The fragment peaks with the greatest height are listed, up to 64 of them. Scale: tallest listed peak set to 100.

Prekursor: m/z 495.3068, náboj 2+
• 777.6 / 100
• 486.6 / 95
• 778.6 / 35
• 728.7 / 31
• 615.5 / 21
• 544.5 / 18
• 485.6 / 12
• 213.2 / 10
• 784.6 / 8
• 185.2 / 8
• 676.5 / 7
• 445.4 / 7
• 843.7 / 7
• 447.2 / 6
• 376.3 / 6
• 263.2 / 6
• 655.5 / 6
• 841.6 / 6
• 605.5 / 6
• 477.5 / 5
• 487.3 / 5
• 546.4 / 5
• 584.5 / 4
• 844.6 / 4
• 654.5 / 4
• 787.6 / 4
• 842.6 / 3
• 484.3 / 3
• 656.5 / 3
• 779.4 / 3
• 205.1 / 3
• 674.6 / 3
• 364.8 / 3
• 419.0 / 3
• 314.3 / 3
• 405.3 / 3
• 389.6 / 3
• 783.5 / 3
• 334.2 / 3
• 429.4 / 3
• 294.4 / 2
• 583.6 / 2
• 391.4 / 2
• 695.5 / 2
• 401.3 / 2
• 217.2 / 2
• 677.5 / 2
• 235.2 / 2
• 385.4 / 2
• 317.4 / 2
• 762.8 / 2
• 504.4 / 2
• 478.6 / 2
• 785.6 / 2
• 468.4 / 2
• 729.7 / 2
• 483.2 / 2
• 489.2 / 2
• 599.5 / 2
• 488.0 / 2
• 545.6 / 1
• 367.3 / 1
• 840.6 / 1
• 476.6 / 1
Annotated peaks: y3 +MLK 391.4, y5 +LT 605.5, y6 +A 676.5, y7 +T 777.6, b2 +VI 213.2, b3 +T 314.3, b4 +A 385.4, b6 +LT 599.5, b8 +ML 843.7, b4-H2O 367.3, precursor-H2O 2+ 486.6, y6 isotope 677.5, y7 isotope 778.6, b8 isotope 844.6
Peptide: VITALTMLK [confident]
Modified residues: none; Elemental formula: C45H84N10O12S; Intensity explained: 54%; Precursor neutral mass: 988.599 Da; Residues whose order the peaks leave open: V1-I2, L5-T6, M7-L8

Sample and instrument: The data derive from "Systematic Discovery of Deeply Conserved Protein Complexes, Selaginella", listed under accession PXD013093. The sample was taken from Selaginella moellendorffii. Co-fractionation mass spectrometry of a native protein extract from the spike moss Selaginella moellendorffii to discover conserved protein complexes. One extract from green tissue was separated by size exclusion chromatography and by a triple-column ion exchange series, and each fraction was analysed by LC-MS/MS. The sample: run type: fraction series; material: green tissue; extract: native protein extract, size exclusion chromatography; fraction: SEC fraction 12. Proteins were digested with trypsin. Measurements were performed with Orbitrap Fusion Lumos as the instrument. Fragment masses are of low resolution, good to about 0.5 m/z.